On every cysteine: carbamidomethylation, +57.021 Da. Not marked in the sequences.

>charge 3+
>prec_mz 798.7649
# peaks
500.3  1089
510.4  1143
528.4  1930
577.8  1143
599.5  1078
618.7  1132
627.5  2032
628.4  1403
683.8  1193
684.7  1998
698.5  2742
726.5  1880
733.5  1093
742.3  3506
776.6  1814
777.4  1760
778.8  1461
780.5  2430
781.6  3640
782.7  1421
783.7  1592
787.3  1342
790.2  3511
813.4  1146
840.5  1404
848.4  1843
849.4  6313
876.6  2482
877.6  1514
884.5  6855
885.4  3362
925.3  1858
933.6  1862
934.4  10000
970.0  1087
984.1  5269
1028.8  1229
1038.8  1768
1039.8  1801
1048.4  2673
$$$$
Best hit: ADLEVVAVN[+0.9840]DLTDN[+0.9840]KTLAHLLK
Certainty: 30%
Runners-up: none of these (70%)
Measured neutral mass: 2393.273 Da
Fragment annotation:
  510.4 y4
  528.4 b5
  627.5 b6
  684.7 y12^2
  698.5 b7
  742.3 y13^2
  849.4 y15^2
  884.5 y16^2
  934.4 y17^2
  1038.8 y9
  1048.4 y19^2

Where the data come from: Sample details: organism: Homo sapiens; material: ancient dental calculus; protein fraction: insoluble (GuHCl). The sample was digested using trypsin. Fragment masses are of low resolution, good to about 0.5 m/z.